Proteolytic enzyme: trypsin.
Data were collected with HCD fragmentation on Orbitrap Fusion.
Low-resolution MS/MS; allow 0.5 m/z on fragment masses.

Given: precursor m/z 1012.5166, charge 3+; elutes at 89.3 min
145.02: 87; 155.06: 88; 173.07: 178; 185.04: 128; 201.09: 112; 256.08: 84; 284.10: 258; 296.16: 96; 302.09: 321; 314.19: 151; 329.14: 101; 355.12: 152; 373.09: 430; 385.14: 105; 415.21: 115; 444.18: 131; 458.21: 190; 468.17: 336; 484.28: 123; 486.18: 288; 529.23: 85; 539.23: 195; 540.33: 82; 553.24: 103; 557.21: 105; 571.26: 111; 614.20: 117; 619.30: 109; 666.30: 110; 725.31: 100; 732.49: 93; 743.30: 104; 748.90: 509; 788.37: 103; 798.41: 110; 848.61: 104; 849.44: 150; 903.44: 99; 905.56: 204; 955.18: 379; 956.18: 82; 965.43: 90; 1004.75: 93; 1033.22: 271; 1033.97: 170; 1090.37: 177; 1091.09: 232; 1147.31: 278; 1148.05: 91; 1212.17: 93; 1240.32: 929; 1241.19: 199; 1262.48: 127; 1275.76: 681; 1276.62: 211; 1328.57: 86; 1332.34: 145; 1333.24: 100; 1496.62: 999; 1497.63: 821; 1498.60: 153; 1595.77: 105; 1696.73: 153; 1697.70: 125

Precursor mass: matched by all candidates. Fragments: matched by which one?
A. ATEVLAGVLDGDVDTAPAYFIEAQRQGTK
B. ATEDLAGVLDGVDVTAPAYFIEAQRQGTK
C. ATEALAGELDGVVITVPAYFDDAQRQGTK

(C)
Tally of matched b and y ions: 7 for A, 3 for B and 25 for C.

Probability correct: 99%
Interpreted peaks: y_7 788.37, y_8 +D 903.44, y_11 +YFD 1328.57, y_13 +PA 1496.62, y_13++ 748.90, y_14 +V 1595.77, y_14++ 798.41, y_15 +T 1696.73, y_16++ +I 905.56, y_17++ +V 955.18, y_18++ +V 1004.75, y_19++ +G 1033.22, y_20++ +D 1090.37, y_21++ +L 1147.31, y_23++ +GE 1240.32, y_24++ +A 1275.76, y_25++ +L 1332.34, b_2 +AT 173.07, b_3 +E 302.09, b_4 +A 373.09, b_5 +L 486.18, b_6 +A 557.21, b_7 +G 614.20, b_8 +E 743.30, y_4-H2O 415.21, y_5-H2O 571.26, b_2-H2O 155.06, b_3-H2O 284.10, b_4-H2O 355.12, b_5-H2O 468.17, b_6-H2O 539.23, b_8-H2O 725.31, a_2 145.02, a_5 458.21, a_6 529.23, b_6-H2O M+1 540.33, y_13 M+1 1497.63, y_15 M+1 1697.70